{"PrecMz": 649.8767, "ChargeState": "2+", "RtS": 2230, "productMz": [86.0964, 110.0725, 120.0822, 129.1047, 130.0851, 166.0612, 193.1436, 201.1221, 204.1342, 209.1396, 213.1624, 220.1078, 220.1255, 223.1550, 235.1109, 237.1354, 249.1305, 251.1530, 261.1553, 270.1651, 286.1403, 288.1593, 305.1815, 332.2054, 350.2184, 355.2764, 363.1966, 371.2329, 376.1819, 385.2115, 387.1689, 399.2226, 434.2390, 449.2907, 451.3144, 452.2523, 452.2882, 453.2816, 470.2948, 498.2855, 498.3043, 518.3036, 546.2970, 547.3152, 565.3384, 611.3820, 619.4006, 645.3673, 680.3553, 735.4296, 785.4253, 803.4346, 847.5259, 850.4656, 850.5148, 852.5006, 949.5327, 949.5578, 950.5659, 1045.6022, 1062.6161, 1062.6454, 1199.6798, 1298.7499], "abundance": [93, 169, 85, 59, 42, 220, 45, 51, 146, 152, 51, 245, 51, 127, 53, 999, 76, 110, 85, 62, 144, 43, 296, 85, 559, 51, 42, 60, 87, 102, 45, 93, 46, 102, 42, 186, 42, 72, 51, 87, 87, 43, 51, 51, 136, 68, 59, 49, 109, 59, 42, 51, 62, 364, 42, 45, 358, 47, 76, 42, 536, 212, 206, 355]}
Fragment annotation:
b2: 237.1354
b3: 350.2184
y10: 1062.6161
y8: 850.4656
y9: 949.5327
precursor: 1298.7499
y3: 305.1815
y11: 1199.6798
y4: 452.2523
Imm-H: 110.0725
a2: 209.1396
y2: 204.1342
int. GID: 286.1403
y5: 565.3384
y6: 680.3553
b4: 449.2907
Imm-L/I: 86.0964
int. GIDI: 399.2226
Imm-F: 120.0822
b3-H2O: 332.2054
b6: 619.4006
y5-H2O: 547.3152
y4-H2O: 434.2390
y3-NH3: 288.1593
y1-NH3: 130.0851
y10-NH3: 1045.6022
Rank 1: VHIVGIDIFTGK (uncertain); alternatively VHLVGIDIFTGK (uncertain)
Observed mass: 1297.739 Da

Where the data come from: The sample originates from Schistosoma haematobium. First in-depth proteomic characterisation of Schistosoma haematobium extracts that interact with the host: adult excretory/secretory products, adult tegument, egg excretory/secretory products and soluble egg antigens. Adult ES, tegument and egg ES were fractionated by OFFGEL electrophoresis into 24 fractions per replicate, while soluble egg antigen samples were digested in solution; numbers of replicates differ between extracts. Recorded for this sample: run type: fraction series; strain: Egyptian strain; extract: OFFGEL fraction, trypsin digest; fraction: 15. Enzyme: trypsin. For these measurements the instrument was TripleTOF 5600.